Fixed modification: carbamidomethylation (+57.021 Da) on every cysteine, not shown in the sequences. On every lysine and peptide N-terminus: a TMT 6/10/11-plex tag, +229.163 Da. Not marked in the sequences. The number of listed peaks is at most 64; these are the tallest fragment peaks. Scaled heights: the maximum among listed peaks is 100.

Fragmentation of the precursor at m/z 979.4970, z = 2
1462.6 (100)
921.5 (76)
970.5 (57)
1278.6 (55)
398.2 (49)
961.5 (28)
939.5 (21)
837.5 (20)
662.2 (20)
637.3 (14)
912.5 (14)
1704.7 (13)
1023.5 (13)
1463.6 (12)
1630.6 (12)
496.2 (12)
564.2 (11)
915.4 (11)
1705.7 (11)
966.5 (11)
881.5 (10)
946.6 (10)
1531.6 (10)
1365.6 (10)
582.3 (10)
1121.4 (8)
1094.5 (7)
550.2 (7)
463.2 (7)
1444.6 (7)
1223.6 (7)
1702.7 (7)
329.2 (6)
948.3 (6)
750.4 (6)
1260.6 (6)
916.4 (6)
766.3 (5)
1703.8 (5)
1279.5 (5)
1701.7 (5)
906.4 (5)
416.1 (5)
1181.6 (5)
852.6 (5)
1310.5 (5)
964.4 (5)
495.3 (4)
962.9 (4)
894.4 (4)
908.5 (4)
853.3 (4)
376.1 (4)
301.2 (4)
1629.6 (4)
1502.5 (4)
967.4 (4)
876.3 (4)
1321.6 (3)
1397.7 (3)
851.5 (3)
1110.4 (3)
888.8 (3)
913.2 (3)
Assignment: VS[Phospho]PSPSQESLSSSK
Posterior probability: 99%
Alternative assignments: none in contention
Modifications: phosphorylation on S2; Matched intensity: 63%; Bonds covered: 13 of 13; Taxon: Homo sapiens; Stretches of unproven order: none
Peak annotations:
ion	m/z
a1	301.2
b1	329.2
y1	376.1
b2-H3PO4	398.2
y2	463.2
b3-H3PO4	495.3
b2	496.2
y3	550.2
b4-H3PO4	582.3
y4	637.3
b4-H2O	662.2
y5	750.4
y6	837.5
b7-H3PO4	894.4
a7	964.4
y7	966.5
y7 isotope	967.4
precursor-H2O²⁺	970.5
b8-H3PO4	1023.5
y8	1094.5
b9-H3PO4	1110.4
b8	1121.4
y9	1181.6
b10-H3PO4	1223.6
y10-H2O	1260.6
y10	1278.6
y10 isotope	1279.5
b11-H3PO4	1310.5
b10	1321.6
y11	1365.6
b12-H3PO4	1397.7
y12-H2O	1444.6
y12	1462.6
y12 isotope	1463.6
y13-H3PO4	1531.6
y13	1629.6

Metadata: This one is from Homo sapiens. Experimental condition: material: liver biopsy; clinical group: chronic hepatitis C virus infection; treatment: before and after direct-acting antiviral therapy mixed in TMT plex. The instrument in this experiment was Orbitrap Fusion. MS2 resolution: low (0.5 m/z tolerance).